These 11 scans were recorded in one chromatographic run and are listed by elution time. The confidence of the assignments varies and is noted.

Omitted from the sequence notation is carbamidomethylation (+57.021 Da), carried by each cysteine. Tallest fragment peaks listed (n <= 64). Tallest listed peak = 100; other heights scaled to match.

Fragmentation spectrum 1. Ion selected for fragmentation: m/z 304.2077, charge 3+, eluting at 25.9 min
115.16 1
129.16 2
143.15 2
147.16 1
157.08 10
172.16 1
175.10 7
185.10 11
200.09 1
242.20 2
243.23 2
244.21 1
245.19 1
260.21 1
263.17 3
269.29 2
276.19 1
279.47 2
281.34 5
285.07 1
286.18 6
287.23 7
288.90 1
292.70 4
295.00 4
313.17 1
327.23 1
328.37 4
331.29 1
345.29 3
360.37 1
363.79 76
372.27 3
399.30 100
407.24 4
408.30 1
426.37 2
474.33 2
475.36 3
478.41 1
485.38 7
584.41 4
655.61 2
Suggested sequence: LAAAVLKPK (near certain)
Monoisotopic mass: 909.6011 Da
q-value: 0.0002
Source protein: Phosphate acyltransferase (plsX, P71018)
Stretches of unproven order: K7-K9
Explained peaks: y8++ = 399.30; y7++ = 363.79; b2+ = 185.10; a2+ = 157.08; y4+ = 485.38; y6++ = 328.37; y5+ = 584.41; y5++ = 292.70; y3+ = 372.27; y6+ = 655.61

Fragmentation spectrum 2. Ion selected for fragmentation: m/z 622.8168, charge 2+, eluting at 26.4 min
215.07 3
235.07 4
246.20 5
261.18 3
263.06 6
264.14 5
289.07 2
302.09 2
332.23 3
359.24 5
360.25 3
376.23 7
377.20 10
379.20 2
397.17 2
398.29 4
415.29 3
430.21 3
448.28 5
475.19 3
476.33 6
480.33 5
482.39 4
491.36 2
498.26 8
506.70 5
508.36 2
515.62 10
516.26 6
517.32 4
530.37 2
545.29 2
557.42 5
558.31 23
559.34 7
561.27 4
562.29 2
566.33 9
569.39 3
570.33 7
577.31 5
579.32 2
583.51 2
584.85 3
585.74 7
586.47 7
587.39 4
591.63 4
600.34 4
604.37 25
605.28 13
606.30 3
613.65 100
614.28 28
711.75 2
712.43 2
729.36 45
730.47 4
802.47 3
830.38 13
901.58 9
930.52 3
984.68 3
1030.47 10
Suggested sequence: LTEATPSFHNK (near certain)
Monoisotopic mass: 1243.6197 Da
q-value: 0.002
Source protein: Shikimate dehydrogenase (NADP(+)) (aroE, P54374)
Stretches of unproven order: P6-S7, N10-K11
Explained peaks: p-H2O++ = 613.65; y6+ = 729.36; y7+ = 830.38; y9+ = 1030.47; y9++ = 515.62; y8+ = 901.58; y10++ = 566.33; b5-H2O+ = 498.26; b5+ = 516.26; y6+ 13C = 730.47; y3+ = 398.29; b4+ = 415.29; b2+ = 215.07; y2+ = 261.18; b4-H2O+ = 397.17; y4+ = 545.29; y6-NH3+ = 712.43

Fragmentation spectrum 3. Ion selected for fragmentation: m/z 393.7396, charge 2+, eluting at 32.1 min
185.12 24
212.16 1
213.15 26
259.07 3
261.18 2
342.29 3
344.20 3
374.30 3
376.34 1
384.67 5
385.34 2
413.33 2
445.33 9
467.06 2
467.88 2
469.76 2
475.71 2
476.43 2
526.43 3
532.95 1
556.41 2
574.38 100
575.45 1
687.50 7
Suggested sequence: VLEAINK (near certain)
Monoisotopic mass: 785.4647 Da
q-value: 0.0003
Source protein: Chemotaxis protein CheY (cheY, P24072)
Stretches of unproven order: N6-K7
Explained peaks: y5+ = 574.38; b2+ = 213.15; a2+ = 185.12; y4+ = 445.33; y6+ = 687.50; y3+ = 374.30; b5+ = 526.43; y6++ = 344.20; b3+ = 342.29; y5-H2O+ = 556.41; b4+ = 413.33; y2+ = 261.18; y5+ 13C = 575.45

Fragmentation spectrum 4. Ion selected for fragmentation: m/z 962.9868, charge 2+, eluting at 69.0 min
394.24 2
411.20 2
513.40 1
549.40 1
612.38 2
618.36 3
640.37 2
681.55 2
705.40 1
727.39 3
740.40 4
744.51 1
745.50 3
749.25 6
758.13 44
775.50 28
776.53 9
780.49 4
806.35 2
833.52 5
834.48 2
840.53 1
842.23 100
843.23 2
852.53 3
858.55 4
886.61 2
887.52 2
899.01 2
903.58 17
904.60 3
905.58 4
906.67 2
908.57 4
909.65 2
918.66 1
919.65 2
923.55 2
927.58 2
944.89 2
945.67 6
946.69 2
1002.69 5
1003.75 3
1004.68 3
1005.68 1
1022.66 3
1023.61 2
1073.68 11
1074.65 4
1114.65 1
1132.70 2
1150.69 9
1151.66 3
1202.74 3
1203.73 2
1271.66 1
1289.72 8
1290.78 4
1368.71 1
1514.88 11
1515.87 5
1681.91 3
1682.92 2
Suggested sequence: ELPAPQSEAVQPEYAAPK (near certain)
Monoisotopic mass: 1923.9578 Da
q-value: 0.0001
Source protein: Surfactin synthase subunit 2 (srfAB, Q04747)
Stretches of unproven order: E1-L2, P3-A4, P5-Q6, P12-E13, Y14-A16, P17-K18
Explained peaks: y16++ = 842.23; y14++ = 758.13; y7+ = 775.50; y8+ = 903.58; y14+ = 1514.88; y10+ = 1073.68; y7+ 13C = 776.53; b11+ = 1150.69; y12+ = 1289.72; y14+ 13C = 1515.87; y9+ = 1002.69; y10+ 13C = 1074.65; b9-H2O+ = 905.58; y12+ 13C = 1290.78; b10-H2O+ = 1004.68; y11+ = 1202.74; y8+ 13C = 904.60; b6-H2O+ = 618.36; b10+ = 1022.66; b16+ = 1681.91; b11+ 13C = 1151.66; y9+ 13C = 1003.75; b8+ = 852.53; y11+ 13C = 1203.73; b9+ = 923.55; b10+ 13C = 1023.61; b9-H2O+ 13C = 906.67; b11-H2O+ = 1132.70; y5+ = 549.40

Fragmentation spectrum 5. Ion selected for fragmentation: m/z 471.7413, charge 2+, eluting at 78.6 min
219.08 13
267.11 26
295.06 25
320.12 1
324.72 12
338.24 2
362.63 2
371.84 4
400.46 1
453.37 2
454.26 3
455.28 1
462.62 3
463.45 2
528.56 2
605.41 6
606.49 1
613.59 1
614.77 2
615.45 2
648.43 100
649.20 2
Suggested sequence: YMPSIFGK (toss-up)
Explained peaks: y6+ = 648.43; a2+ = 267.11; b2+ = 295.06; y6++ = 324.72; p-H2O++ = 462.62

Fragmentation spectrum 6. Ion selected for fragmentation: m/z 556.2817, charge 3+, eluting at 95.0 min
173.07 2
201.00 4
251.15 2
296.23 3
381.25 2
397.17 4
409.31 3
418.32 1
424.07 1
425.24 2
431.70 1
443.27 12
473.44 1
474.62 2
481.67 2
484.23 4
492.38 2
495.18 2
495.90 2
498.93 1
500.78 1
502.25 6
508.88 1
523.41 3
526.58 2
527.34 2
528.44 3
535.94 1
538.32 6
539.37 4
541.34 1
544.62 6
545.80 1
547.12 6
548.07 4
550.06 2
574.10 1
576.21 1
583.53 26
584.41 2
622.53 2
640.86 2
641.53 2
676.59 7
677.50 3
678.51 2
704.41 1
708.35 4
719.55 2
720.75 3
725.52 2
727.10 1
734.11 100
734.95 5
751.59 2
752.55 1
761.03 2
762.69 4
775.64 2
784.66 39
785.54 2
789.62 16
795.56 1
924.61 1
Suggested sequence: VTDADIKEYWEGLK (near certain)
Monoisotopic mass: 1665.8250 Da
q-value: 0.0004
Source protein: Foldase protein PrsA (prsA, P24327)
Stretches of unproven order: I6-L13
Explained peaks: y12++ = 734.11; y13++ = 784.66; y9++ = 583.53; y11++ = 676.59; b5+ = 502.25; b2+ = 201.00; b5-H2O+ = 484.23; b13++ = 761.03; y10++ = 640.86

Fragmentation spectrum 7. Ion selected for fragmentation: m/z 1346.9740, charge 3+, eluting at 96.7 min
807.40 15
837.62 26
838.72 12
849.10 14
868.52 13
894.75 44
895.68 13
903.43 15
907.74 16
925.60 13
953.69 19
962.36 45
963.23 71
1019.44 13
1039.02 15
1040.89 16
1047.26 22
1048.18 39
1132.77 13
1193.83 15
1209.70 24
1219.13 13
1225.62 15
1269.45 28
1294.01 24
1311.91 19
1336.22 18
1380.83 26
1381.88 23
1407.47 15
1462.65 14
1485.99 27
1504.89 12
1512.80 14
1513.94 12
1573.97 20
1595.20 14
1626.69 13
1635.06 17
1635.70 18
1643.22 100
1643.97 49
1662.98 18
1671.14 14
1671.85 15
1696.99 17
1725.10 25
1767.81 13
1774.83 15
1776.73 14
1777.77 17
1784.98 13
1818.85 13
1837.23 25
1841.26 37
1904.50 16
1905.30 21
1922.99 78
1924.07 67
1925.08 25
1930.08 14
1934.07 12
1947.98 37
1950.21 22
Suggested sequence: YWNQYPHQTLTASGEAVGLPEGQMGNSEVGHLNIGAGR (very likely)
Monoisotopic mass: 4037.9079 Da
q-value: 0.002
Source protein: 2,3-bisphosphoglycerate-independent phosphoglycerate mutase (gpmI, P39773)
Stretches of unproven order: Y1-Y5, P6-V17, G18-L19, P20-E21, G22-M24, G25-N26, S27-V29, H31-A36, G37-R38
Explained peaks: y33++ = 1643.22; y19+ = 1922.99; y19+ 13C = 1924.07; y19++ = 962.36; y9+ = 894.75; y8+ = 837.62; y14+ = 1380.83; y12+ = 1209.70; y14+ 13C = 1381.88; y21++ = 1047.26; y17+ = 1696.99; b36++ = 1904.50; y17++ = 849.10; y9+ 13C = 895.68; y8+ 13C = 838.72

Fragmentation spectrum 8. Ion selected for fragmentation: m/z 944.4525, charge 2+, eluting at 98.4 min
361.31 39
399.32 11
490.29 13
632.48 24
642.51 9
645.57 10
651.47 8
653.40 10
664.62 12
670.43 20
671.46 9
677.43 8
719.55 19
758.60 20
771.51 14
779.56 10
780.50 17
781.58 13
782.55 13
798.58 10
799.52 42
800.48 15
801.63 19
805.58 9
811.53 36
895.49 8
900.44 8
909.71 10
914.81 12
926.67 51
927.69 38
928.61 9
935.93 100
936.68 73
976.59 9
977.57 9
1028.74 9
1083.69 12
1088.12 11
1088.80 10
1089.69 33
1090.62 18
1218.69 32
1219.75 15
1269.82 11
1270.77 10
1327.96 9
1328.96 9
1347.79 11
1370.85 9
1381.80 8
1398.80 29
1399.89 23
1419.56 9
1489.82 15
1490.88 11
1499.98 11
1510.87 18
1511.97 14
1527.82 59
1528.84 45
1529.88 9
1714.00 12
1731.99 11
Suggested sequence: RLEAAEELGNWEEWR (near certain)
Monoisotopic mass: 1886.8911 Da
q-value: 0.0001
Source protein: Lactate utilization protein B (lutB, O07021)
Stretches of unproven order: L2-E3, G9-N10
Explained peaks: p-H2O++ = 935.93; b13+ = 1527.82; b13+ 13C = 1528.84; b7+ = 799.52; y2+ = 361.31; y8+ = 1089.69; y9+ = 1218.69; b12+ = 1398.80; b12+ 13C = 1399.89; b6+ = 670.43; b13-NH3+ = 1510.87; y8+ 13C = 1090.62; y9+ 13C = 1219.75; b7+ 13C = 800.48; y12+ = 1489.82; b13-NH3+ 13C = 1511.97; a7+ = 771.51; y3+ = 490.29; b14+ = 1714.00; b10+ = 1083.69; b3+ = 399.32; b11+ = 1269.82; y10+ = 1347.79; y14+ = 1731.99; y12+ 13C = 1490.88; b11+ 13C = 1270.77; b6-NH3+ = 653.40; b6+ 13C = 671.46; y5+ = 805.58; y7+ = 976.59; a6+ = 642.51; b8-NH3+ = 895.49; b12-NH3+ = 1381.80

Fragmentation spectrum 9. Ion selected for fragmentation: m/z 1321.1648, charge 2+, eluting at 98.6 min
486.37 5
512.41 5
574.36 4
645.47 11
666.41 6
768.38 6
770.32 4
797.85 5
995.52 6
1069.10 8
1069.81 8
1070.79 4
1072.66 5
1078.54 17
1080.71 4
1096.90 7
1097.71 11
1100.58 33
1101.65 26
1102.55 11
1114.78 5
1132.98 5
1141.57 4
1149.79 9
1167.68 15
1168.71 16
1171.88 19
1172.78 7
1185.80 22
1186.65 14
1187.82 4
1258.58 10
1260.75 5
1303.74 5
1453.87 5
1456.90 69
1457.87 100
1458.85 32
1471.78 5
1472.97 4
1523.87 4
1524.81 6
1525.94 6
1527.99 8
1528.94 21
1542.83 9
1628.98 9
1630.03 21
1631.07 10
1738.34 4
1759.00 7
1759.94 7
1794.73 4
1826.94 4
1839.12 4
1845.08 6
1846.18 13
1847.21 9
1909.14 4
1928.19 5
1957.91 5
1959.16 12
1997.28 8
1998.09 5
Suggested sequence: DITASPVLSETAPTSAPSEAAAANEIK (very likely)
Monoisotopic mass: 2640.3130 Da
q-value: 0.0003
Source protein: PTS system mannose-specific EIIBCA component (manP, O31645)
Stretches of unproven order: D1-L8, S9-E10, P13-T14, P17-A21, A23-K27
Explained peaks: y15+ = 1456.90; y11+ = 1100.58; y11+ 13C = 1101.65; b12+ = 1185.80; y12+ = 1171.88; b12-NH3+ = 1168.71; b12-H2O+ = 1167.68; b12+ 13C = 1186.65; b11-NH3+ = 1097.71; y6+ = 645.47; y13+ = 1258.58; y17+ = 1628.98; y16+ = 1527.99; b21+ = 1997.28; b11-H2O+ = 1096.90; y12+ 13C = 1172.78; y19+ = 1845.08; b7-H2O+ = 666.41; b10-H2O+ = 995.52; y4-NH3+ = 486.37; b21+ 13C = 1998.09; b11+ = 1114.78; b15-NH3+ = 1453.87; b16-H2O+ = 1523.87; y5+ = 574.36

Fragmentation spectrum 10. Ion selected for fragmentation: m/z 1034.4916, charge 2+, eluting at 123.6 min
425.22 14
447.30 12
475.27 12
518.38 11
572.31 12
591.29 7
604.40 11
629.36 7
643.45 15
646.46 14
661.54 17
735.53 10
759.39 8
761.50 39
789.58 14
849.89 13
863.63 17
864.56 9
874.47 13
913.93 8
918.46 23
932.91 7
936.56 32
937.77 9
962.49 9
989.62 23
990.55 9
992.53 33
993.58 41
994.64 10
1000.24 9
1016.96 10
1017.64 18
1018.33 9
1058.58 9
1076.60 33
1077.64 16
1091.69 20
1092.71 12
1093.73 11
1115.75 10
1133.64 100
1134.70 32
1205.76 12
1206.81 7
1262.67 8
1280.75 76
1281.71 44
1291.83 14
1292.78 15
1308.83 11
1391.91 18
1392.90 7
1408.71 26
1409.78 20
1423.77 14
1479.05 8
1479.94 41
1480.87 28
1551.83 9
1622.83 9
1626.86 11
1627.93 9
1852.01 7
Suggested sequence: GFLGTDDASLVEQMEGGSVR (very likely)
Monoisotopic mass: 2066.9579 Da
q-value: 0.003
Source protein: 2-C-methyl-D-erythritol 4-phosphate cytidylyltransferase (ispD, Q06755)
Stretches of unproven order: G1-F2, L3-D6, D7-A8, S9-L10, G16-R20
Explained peaks: b11+ = 1076.60; y9+ = 992.53; y10+ = 1091.69; y8+ = 863.63; b11+ 13C = 1077.64; y12+ = 1291.83; y12++ = 646.46; y5+ = 475.27; y10+ 13C = 1092.71; b12+ = 1205.76; y6+ = 604.40; y7+ = 735.53; b11-H2O+ = 1058.58; a16+ = 1622.83; b8-H2O+ = 759.39; b12+ 13C = 1206.81; b6+ = 591.29; y18++ = 932.91

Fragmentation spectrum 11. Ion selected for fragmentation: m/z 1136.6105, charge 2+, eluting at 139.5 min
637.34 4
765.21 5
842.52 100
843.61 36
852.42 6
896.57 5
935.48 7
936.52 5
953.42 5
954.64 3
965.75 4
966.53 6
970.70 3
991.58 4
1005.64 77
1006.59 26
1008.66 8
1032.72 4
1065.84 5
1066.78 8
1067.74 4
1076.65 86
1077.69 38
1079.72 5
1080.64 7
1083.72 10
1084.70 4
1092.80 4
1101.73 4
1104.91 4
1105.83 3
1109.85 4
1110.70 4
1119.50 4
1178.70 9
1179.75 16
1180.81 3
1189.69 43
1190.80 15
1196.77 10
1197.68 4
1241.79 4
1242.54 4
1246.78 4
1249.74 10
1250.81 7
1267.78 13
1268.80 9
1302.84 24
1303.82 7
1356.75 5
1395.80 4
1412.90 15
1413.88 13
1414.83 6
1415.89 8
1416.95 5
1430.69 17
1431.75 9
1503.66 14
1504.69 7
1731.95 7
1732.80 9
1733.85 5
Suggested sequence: AVSIENNELLIAYPVDVVTGR (very likely)
Monoisotopic mass: 2271.2111 Da
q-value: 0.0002
Source protein: Uncharacterized protein YpfA (ypfA, P38491)
Stretches of unproven order: A1-E8, P14-R21
Explained peaks: y8+ = 842.52; y10+ = 1076.65; y9+ = 1005.64; y11+ = 1189.69; y10+ 13C = 1077.69; y8+ 13C = 843.61; y9+ 13C = 1006.59; y12+ = 1302.84; b13+ = 1430.69; b11-NH3+ = 1179.75; b13-H2O+ = 1412.90; y11+ 13C = 1190.80; b13-H2O+ 13C = 1413.88; b12+ = 1267.78; b11+ = 1196.77; b10+ = 1083.72; b12-H2O+ = 1249.74; b12+ 13C = 1268.80; b13+ 13C = 1431.75; b11-H2O+ = 1178.70; y13+ = 1415.89; y12+ 13C = 1303.82; y13+ 13C = 1416.95; b11+ 13C = 1197.68; b10+ 13C = 1084.70; b9+ = 970.70; b11-NH3+ 13C = 1180.81

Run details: Species sampled: Bacillus subtilis subsp. subtilis str. 168. Experimental condition: strain: 168 trp+; material: cells; extract: trypsin digest; method: LTQ Orbitrap Elite, CID. Proteolytic enzyme: trypsin. Peptide fragmentation: CID. The fragment scans are low resolution (about ±0.5 m/z).